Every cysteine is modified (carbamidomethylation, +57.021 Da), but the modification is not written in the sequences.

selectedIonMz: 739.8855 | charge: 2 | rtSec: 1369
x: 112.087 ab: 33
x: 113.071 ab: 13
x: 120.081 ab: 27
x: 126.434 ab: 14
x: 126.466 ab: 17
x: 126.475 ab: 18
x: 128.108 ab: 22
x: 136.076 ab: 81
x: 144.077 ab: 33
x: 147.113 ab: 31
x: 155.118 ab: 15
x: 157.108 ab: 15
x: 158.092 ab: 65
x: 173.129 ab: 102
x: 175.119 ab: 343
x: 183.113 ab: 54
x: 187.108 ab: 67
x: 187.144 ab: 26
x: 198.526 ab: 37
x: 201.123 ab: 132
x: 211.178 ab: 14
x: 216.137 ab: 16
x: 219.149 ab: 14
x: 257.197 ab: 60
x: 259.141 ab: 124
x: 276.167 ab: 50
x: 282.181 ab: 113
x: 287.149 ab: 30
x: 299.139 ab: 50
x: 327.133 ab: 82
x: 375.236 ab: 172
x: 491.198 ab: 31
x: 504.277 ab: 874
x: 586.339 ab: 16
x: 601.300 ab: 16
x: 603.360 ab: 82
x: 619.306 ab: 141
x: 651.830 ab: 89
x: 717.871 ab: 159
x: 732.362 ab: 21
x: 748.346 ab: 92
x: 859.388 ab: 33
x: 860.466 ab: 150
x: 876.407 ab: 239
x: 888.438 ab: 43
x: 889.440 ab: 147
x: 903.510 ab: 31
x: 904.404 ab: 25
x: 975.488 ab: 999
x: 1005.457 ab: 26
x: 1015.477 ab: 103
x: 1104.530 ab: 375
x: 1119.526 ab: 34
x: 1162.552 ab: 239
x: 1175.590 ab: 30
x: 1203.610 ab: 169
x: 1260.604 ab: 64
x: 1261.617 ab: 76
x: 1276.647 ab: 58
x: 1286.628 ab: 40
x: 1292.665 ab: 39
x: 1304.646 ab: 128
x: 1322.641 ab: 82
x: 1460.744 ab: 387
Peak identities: y1 +R (175.119), y2 +T (276.167), y3 +V (375.236), y4 +E (504.277), y5 +D (619.306), y6 +E (748.346), y7 +Q (876.407), b2 +VT (201.123), b5 +VFR (603.360), b7 +QE (860.466), b8 +D (975.488), b9 +E (1104.530), b10 +V (1203.610), b11 +T (1304.646), y1-H2O (157.108), y1-NH3 (158.092), y2-NH3 (259.141), y5-H2O (601.300), y7-NH3 (859.388), y8-NH3 (1015.477), y9-NH3 (1162.552), y10-NH3 (1261.617), b2-H2O (183.113), b3-H2O (282.181), b5-NH3 (586.339), b11-H2O (1286.628), a2 (173.129), a11 (1276.647), Imm-R-NH3 (112.087), Imm-F (120.081)
Proposed peptides: {"VTVFRQEDEVTR": 0.99}
Mods: none
Monoisotopic mass: 1477.7525 Da
Matched intensity: 73%
Cleavages seen: 8 of 11
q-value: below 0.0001
From protein: T-complex protein 1 subunit theta (SMACR_01988, A0A8S8ZQT0)
Location: 360-371
Species: Sordaria macrospora

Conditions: Biological source: Sordaria macrospora. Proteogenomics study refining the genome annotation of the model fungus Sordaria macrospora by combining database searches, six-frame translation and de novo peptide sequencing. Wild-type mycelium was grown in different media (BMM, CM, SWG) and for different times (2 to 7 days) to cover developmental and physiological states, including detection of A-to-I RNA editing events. Experimental condition: strain: R19027 (wild type); genotype: wild type; genome: PRJNA391581; material: mycelium; time: 7 days; medium: BMM liquid medium; method: trypsin digestion, pH 8. The protease used was trypsin.